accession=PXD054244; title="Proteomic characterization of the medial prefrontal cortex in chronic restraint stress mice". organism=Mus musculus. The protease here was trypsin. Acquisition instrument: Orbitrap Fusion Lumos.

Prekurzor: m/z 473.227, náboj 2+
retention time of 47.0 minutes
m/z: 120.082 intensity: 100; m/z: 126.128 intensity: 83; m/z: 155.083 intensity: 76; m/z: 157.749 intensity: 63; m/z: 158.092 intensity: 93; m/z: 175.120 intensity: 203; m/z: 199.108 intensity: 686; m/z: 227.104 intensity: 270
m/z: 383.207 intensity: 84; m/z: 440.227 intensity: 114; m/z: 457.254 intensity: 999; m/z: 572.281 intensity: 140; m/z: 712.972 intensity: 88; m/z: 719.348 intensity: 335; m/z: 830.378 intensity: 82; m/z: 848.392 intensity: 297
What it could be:
#1 PEFDGPQR [0.99]
Modified residues: none
Matched intensity: 94%
Bonds covered: 5 of 7
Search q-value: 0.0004
Source protein: Guanine nucleotide-binding protein subunit alpha-11 (Gna11, P21278)
Position in protein: 293-300
Species: Mus musculus
Observed mass: 944.439 Da
Residues whose order the peaks leave open: G5-Q7
Fragment matches: immonium F = 120.082 | int(GP) = 155.083 | y1-NH3 = 158.092 | y1 = 175.120 | a2 = 199.108 | b2 = 227.104 | y3-NH3 = 383.207 | y4-NH3 = 440.227 | y4 = 457.254 | y5 = 572.281 | y6 = 719.348 | y7-H2O = 830.378 | y7 = 848.392